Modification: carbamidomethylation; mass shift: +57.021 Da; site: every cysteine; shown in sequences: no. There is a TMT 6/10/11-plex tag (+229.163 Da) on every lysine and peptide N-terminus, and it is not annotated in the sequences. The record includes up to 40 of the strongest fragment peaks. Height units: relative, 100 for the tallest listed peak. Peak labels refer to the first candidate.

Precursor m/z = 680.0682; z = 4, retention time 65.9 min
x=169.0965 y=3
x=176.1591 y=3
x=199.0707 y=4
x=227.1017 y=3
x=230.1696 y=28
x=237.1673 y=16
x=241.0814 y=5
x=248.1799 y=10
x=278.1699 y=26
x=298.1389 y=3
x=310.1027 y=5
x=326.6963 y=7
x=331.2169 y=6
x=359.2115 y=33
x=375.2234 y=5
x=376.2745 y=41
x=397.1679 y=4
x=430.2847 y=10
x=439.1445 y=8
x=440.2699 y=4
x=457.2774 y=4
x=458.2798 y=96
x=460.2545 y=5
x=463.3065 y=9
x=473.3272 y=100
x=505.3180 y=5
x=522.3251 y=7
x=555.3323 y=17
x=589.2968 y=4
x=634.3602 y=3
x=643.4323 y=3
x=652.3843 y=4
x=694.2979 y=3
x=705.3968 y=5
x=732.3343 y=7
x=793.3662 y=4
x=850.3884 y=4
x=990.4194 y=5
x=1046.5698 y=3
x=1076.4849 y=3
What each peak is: 376.27: y1; 473.33: y2; 237.17: y2^2; 643.43: y4; 359.21: b1; 458.28: b2; 555.33: b3; 652.38: b4; 1046.57: b8; 440.27: b2-18; 331.22: a1; 430.28: a2; 169.10: internal PA; 298.14: internal PAE; 460.25: internal PPPPA; 589.30: internal PPPPAE; 230.17: whole tag
Peptide matches: {"EVPPPPAEES[Phospho]EEEDDDGLPK": "90%"}
Molecular formula: C108[13C]8H180N23[15N]2O47P | Mass error: +1.0 ppm | Explained intensity: 73% | Bonds covered: 8 of 19 | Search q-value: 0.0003 | Protein match: Anthrax toxin receptor 1 (ANTXR1, Q9H6X2) | Position in protein: 353-372

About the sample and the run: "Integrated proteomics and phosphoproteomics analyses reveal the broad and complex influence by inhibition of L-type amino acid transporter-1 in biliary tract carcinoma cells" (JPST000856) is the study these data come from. Origin (species): Homo sapiens. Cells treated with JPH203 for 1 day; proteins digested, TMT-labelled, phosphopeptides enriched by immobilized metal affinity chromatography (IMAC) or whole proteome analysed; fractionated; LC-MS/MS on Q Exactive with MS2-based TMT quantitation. Conditions of this sample: strain: KKU-100; material: biliary tract cancer cells; extract: IMAC phosphopeptide enrichment. Cleavage enzyme: trypsin. Measured on Q Exactive.